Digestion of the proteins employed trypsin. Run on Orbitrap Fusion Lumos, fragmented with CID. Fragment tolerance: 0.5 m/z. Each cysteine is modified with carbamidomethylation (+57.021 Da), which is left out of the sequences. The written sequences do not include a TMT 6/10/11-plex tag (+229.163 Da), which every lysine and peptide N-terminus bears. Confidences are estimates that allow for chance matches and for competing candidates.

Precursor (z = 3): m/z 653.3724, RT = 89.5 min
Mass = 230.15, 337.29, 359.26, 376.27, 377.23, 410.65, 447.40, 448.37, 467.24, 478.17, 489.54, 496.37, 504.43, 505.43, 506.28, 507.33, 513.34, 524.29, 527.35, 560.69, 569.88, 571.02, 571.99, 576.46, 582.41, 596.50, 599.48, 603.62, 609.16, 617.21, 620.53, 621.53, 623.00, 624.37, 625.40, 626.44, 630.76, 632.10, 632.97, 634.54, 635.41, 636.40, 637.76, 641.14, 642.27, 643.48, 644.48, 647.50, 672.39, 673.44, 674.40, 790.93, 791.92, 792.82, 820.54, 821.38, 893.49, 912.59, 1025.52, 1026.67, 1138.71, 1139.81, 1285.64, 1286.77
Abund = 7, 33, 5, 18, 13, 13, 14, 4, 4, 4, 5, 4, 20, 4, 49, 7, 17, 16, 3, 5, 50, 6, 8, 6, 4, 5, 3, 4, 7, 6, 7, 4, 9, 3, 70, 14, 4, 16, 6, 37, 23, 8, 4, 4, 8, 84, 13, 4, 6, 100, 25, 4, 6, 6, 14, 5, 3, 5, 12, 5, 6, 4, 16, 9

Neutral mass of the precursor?
Neutral mass: 1957.095 Da; formula: (m/z − 1.00728) × 3.

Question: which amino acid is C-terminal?
Lysine (K).

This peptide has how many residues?
Its length is 13 residues.

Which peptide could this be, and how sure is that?
TFYLGTLLM[Oxidation]PEAK (prob. 0.99)

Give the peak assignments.
376.27 y1
447.40 y2
576.46 y3
673.44 y4
337.29 y4 2+
820.54 y5
410.65 y5 2+
467.24 y6 2+
524.29 y7 2+
478.17 b2
912.59 b6
1025.52 b7
513.34 b7 2+
1138.71 b8
569.88 b8 2+
1285.64 b9
643.48 b9 2+
791.92 b12 2+
359.26 y1-NH3
504.43 b7-H2O 2+
634.54 b9-H2O 2+
647.50 parent-H2O 3+
448.37 y2 isotope
674.40 y4 isotope
821.38 y5 isotope
1026.67 b7 isotope
1139.81 b8 isotope
1286.77 b9 isotope